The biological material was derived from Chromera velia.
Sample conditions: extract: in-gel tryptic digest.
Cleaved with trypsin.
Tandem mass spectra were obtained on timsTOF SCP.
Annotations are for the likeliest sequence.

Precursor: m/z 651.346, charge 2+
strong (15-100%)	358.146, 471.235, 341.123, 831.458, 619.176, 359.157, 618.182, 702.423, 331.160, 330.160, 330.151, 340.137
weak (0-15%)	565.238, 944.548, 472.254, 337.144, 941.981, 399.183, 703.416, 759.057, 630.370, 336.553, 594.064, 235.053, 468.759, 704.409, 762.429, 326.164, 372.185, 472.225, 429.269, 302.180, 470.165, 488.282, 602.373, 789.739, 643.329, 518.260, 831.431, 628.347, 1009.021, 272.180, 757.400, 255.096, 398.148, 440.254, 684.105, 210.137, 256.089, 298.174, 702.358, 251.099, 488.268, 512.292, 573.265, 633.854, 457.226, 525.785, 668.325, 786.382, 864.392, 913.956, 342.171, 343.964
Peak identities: y4 (488.282) | y6 (702.423) | y7 (831.458) | y8 (944.548) | b3 (358.146) | b4 (471.235) | b3-H2O (340.137) | b3-NH3 (341.123) | a3 (330.160)
Leading candidate: NGWLETINNLK (prob. 70%)
Measured neutral mass: 1300.677 Da